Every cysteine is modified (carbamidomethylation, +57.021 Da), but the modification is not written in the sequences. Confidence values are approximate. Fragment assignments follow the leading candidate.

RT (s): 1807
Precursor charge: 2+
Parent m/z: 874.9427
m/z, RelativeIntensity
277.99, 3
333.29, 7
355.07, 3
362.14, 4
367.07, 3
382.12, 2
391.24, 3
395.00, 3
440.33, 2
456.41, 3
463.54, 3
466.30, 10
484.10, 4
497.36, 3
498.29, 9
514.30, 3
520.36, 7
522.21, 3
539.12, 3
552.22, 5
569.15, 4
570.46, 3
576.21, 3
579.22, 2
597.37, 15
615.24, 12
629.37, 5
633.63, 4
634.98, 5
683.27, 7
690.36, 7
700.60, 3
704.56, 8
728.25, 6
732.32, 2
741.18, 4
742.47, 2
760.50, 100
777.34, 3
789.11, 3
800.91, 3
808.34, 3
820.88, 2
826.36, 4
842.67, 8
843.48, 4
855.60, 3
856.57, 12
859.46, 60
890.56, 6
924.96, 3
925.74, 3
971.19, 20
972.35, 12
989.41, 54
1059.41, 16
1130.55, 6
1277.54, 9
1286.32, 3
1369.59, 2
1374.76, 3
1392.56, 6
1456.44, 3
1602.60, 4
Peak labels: y3 +SQK = 362.14; y5 +LT = 576.21; y7 +PS = 760.50; y8 +V = 859.46; y10 +SI = 1059.41; y11 +A = 1130.55; y12 +M(ox) = 1277.54; y13 +D = 1392.56; b7 = 690.36; b8 +S = 777.34; b10 +IV = 989.41; y7-H2O = 742.47; y13-H2O = 1374.76; b10-H2O = 971.19; b14-H2O = 1369.59
Possible sequences: {"AGEVDM(ox)ASIVPSLTSQK": "99%"}
Monoisotopic mass: 1747.8662 Da; Precursor mass error: +2.6 ppm; Explained intensity: 55%; Bonds covered: 9 of 16; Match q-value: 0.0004; Order not fixed by the main ion series: A1-V4, P11-S12, L13-T14, S15-K17

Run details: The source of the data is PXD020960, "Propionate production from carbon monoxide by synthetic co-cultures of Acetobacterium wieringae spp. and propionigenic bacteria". Organisms in this study: Acetobacterium wieringae and Anaerotignum neopropionicum DSM 3847. Sample details: strain: Acetobacterium wieringae strain JM + Anaerotignum neopropionicum DSM 3847; material: cell pellet; treatment: carbon monoxide with 20 mM acetate; medium: basal medium with 1 mM formate, 0.1 g/L yeast extract, 20 mM acetate, CO/N2/CO2 (50:30:20) headspace; time: day 15; extract: SDS lysate, in-gel trypsin digest; fraction: gel slice 2. Proteolysis: trypsin. Instrument: LTQ Orbitrap; fragmentation: CID. Fragment tolerance: 0.5 m/z.